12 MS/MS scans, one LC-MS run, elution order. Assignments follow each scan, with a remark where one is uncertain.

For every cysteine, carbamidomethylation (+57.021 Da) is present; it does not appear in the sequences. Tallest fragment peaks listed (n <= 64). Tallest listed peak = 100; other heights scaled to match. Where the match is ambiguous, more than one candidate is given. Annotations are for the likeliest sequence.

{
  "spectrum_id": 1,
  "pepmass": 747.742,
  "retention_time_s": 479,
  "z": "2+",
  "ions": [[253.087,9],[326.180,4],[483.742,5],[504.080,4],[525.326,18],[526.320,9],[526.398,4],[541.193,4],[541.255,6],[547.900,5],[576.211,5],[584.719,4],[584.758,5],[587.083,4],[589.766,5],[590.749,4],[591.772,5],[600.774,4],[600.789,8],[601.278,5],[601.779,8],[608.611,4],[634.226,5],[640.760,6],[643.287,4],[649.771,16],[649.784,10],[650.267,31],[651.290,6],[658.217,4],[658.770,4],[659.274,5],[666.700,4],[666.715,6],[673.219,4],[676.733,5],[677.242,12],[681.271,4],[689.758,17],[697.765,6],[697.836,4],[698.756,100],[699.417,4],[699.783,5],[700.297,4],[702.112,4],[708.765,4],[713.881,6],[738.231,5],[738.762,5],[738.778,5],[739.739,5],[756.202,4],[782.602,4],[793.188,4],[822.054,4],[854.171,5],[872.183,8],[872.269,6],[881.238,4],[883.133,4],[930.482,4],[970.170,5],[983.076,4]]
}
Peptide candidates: not identified
Observed mass: 1493.469 Da

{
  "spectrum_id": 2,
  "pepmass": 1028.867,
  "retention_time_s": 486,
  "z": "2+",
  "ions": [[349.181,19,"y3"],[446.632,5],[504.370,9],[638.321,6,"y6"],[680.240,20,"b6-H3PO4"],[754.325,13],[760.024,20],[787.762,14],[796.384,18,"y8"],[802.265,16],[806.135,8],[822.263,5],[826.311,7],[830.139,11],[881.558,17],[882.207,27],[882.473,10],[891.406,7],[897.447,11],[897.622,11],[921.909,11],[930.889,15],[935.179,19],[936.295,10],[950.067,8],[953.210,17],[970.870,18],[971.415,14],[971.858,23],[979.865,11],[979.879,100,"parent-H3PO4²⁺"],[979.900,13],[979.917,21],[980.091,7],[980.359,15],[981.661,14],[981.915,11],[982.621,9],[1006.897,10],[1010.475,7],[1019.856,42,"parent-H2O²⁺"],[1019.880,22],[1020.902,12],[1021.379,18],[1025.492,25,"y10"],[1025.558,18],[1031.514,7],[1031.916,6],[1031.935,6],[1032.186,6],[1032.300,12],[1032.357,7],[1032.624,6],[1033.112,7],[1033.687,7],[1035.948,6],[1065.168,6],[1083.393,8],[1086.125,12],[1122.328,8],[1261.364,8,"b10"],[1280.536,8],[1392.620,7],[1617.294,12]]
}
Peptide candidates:
- S[Phospho]RTGS[Phospho]ESS[Phospho]QTGTSTTSSR, long shot, 30%
- S[Phospho]RT[Phospho]GSESS[Phospho]QTGTSTTSSR, long shot, 10%
- SRT[Phospho]GS[Phospho]ESS[Phospho]QTGTSTTSSR, long shot, 10%
- S[Phospho]RTGS[Phospho]ES[Phospho]SQTGTSTTSSR, long shot, 5%
The peaks do not settle the modification site.
Observed mass: 2055.719 Da

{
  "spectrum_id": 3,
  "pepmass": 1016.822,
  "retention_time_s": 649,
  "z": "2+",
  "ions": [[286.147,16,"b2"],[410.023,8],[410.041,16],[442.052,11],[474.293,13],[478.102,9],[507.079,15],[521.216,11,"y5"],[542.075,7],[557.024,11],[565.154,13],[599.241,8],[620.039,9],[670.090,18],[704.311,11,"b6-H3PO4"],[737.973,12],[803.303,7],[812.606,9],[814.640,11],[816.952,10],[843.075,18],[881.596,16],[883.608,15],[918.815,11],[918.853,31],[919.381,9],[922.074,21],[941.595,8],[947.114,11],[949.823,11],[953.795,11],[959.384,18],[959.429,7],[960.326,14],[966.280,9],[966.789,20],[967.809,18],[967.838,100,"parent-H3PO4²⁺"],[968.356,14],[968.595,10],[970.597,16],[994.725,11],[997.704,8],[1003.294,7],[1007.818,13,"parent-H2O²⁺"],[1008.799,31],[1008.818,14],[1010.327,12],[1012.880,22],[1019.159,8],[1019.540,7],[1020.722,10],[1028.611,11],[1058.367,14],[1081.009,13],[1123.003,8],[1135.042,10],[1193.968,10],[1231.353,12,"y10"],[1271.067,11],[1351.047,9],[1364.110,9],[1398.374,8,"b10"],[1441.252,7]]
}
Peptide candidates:
- REHS[Phospho]PDS[Phospho]DAY[Phospho]NSGDDK, long shot, 30%
Observed mass: 2031.629 Da

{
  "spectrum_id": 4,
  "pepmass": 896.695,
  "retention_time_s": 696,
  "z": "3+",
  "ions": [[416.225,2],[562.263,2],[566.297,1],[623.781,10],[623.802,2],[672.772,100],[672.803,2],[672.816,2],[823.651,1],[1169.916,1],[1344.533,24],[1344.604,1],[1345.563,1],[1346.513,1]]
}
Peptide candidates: unassigned
Observed mass: 2687.063 Da

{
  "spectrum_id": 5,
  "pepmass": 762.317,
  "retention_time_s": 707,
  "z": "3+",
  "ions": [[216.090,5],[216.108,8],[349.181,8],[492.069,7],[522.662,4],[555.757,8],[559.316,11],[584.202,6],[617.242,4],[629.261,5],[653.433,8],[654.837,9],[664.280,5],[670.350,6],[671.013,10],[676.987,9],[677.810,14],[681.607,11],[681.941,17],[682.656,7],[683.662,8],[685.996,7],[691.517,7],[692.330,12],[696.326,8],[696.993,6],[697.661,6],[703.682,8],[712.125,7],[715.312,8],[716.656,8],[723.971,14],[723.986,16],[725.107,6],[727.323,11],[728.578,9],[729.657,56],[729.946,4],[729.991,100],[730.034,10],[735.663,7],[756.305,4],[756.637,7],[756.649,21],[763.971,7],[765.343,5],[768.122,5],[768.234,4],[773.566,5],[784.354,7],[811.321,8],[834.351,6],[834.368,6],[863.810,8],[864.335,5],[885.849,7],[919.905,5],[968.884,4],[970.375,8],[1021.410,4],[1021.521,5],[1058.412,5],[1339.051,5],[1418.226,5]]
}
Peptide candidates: no confident match
Observed mass: 2283.929 Da

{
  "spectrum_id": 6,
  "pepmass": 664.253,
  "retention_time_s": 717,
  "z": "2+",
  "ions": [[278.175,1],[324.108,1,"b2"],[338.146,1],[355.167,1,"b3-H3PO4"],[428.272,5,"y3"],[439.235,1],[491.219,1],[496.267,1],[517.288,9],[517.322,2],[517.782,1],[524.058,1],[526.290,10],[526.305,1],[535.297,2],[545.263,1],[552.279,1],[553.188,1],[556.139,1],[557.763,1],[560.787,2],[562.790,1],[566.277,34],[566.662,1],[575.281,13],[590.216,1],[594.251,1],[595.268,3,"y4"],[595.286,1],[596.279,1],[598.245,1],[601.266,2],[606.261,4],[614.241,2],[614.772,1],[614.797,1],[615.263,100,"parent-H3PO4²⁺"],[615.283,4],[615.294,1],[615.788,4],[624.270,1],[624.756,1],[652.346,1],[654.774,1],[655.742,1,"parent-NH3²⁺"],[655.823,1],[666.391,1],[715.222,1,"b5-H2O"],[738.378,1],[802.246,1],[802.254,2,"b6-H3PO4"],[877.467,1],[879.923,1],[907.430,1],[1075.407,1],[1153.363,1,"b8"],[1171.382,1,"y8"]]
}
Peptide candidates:
- RS[Phospho]ES[Phospho]LS[Phospho]PRR, likely, 70%
Observed mass: 1326.491 Da

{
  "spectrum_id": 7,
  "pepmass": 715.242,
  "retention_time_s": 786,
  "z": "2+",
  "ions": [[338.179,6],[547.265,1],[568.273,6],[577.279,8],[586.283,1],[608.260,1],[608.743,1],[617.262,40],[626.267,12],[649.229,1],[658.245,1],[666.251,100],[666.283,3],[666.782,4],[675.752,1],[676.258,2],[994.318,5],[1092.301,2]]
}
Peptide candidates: no peptide assigned
Observed mass: 1428.469 Da

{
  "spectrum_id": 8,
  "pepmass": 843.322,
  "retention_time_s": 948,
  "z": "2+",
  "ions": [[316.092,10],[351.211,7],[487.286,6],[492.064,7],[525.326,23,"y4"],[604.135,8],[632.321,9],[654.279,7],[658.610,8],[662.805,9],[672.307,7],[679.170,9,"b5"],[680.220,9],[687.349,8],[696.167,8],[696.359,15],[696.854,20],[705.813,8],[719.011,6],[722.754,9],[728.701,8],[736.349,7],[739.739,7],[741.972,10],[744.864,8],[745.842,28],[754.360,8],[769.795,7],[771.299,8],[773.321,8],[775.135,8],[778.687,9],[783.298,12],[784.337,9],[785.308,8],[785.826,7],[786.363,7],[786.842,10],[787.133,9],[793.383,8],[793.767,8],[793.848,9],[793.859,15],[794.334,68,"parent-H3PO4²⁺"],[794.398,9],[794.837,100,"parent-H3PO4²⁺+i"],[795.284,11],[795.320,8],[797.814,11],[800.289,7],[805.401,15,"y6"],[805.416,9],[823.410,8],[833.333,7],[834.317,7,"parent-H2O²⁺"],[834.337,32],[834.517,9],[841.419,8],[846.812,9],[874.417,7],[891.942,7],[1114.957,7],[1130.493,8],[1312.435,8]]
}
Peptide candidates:
- T[Phospho]KSS[Phospho]DSDLS[Phospho]PPRR, long shot, 10%
- T[Phospho]KS[Phospho]SDSDLS[Phospho]PPRR, long shot, 10%
- TKS[Phospho]S[Phospho]DSDLS[Phospho]PPRR, long shot, 10%
The peaks do not settle the modification site.
Observed mass: 1684.629 Da

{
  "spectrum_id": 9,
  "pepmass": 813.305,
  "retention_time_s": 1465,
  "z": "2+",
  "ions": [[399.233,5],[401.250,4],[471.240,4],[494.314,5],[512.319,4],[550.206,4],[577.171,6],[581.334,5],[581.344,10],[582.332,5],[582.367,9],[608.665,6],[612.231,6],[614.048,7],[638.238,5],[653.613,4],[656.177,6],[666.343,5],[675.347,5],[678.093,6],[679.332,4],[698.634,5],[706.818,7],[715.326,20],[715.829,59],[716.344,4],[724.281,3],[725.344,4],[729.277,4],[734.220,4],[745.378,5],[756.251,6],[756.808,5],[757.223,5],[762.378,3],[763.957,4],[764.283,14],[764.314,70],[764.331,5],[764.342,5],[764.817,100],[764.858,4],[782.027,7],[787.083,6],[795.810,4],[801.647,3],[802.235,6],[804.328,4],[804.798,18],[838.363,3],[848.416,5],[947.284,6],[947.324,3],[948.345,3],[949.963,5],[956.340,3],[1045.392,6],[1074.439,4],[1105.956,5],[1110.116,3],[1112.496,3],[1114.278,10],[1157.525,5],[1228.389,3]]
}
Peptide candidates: no confident match
Observed mass: 1624.595 Da

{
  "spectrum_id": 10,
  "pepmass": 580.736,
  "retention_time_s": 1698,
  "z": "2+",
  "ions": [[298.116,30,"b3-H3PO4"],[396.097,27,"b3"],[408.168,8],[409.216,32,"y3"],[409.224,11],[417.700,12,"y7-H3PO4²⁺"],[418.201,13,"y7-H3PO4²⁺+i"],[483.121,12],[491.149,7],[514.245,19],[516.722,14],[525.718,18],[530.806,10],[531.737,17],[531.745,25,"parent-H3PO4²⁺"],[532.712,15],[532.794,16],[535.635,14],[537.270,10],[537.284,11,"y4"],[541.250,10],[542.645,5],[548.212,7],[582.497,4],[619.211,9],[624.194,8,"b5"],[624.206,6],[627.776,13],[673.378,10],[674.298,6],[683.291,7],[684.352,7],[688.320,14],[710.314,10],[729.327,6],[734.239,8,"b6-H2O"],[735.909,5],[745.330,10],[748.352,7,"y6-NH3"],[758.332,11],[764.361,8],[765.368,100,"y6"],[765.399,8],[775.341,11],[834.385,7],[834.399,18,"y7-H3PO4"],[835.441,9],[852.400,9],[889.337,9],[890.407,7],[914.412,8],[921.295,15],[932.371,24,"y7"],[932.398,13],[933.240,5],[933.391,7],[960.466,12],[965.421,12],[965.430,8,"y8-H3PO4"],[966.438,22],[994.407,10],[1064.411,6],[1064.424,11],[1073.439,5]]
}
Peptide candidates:
- PMS[Phospho]PMQYAR, near certain, 99%
Chemical formula: C46H74N13O16PS2; Share of listed intensity explained: 39%; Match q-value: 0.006; Protein: Influenza virus NS1A-binding protein (IVNS1ABP, Q9Y6Y0); Location: 350-358; Taxon: Homo sapiens; Observed mass: 1159.457 Da

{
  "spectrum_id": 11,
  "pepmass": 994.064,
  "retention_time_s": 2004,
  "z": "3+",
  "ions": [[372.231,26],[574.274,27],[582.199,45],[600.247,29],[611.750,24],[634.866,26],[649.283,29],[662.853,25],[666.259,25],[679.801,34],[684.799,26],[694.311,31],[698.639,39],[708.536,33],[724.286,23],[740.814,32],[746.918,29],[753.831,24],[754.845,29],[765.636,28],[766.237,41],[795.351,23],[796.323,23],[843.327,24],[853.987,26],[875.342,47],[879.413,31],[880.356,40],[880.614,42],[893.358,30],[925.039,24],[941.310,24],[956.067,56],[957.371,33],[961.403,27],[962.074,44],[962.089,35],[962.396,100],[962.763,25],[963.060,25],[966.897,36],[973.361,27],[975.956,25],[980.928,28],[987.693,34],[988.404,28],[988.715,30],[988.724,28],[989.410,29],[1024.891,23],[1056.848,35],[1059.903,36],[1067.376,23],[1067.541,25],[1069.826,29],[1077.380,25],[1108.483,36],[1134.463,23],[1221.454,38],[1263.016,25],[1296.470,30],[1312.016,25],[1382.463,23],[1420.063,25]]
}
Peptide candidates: none found
Observed mass: 2979.170 Da

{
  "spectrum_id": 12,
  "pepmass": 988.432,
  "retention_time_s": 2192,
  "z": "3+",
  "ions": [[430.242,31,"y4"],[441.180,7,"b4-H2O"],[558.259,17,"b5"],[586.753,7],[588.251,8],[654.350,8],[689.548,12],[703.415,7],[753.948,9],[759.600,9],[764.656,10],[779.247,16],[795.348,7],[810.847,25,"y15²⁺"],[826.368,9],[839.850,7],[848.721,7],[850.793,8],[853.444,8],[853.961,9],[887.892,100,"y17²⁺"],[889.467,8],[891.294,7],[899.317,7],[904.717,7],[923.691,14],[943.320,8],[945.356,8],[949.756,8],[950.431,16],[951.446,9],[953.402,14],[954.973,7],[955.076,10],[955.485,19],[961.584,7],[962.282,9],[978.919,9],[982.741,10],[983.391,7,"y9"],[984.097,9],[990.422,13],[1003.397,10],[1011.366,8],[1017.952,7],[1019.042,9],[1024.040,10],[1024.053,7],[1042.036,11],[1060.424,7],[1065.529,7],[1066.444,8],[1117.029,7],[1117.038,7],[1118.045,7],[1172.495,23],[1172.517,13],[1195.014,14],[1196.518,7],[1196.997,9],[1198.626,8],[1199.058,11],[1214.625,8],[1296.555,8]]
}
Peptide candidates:
- MPETVPQEEM[Oxidation]PGPPLNSES[Phospho]GEEAPTGR isolated at M+1, long shot, 30%
Observed mass: 2962.274 Da (M+1 peak)

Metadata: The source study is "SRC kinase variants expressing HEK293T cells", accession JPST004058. Sample organism: Homo sapiens. Sample conditions: strain: HEK293T; material: cell lysate; extract: TiO2 phosphopeptide enrichment. The proteins were cleaved with trypsin.